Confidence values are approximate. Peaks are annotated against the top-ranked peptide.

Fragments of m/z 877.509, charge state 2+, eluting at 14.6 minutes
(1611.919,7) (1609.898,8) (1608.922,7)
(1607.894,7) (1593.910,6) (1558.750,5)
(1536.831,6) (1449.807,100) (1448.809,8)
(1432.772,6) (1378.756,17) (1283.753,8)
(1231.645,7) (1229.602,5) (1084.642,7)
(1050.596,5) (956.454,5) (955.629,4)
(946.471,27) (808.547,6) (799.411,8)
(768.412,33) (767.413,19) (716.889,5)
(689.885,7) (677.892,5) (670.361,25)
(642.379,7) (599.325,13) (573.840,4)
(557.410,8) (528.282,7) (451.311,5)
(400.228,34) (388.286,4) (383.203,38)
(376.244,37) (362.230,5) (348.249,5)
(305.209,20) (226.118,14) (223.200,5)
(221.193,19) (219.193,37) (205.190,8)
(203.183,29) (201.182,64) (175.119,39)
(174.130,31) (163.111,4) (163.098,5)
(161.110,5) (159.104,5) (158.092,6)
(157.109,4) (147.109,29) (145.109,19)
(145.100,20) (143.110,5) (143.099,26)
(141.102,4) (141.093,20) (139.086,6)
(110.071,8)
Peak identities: 157.109 = y1-H2O, 158.092 = y1-NH3, 175.119 = y1, 226.118 = int GAP, 305.209 = intact tag, 348.249 = a1, 376.244 = b1, 383.203 = y4-NH3, 400.228 = y4, 528.282 = y6, 599.325 = y7, 642.379 = b7++, 670.361 = y8, 677.892 = b8++, 689.885 = y11++, 799.411 = y9, 808.547 = b2, 946.471 = y10, 955.629 = b3, 1084.642 = b4, 1283.753 = b7, 1378.756 = y11
Match: [iTRAQ8plex]-AK[iTRAQ8plex]FEAAGAPGAR
Confidence in the match: 99%
Modifications: an iTRAQ 8-plex tag on the N-terminus and an iTRAQ 8-plex tag on K2; Formula: C64[13C]14H128N22[15N]2O21; Matched intensity: 36%; Bond coverage: 9 of 11; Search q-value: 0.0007; Measured neutral mass: 1753.003 Da

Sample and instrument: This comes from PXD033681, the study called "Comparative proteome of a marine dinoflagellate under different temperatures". The sample originates from Prorocentrum donghaiense. Protease for the digest: trypsin. Recorded with HCD fragmentation (instrument: Q Exactive).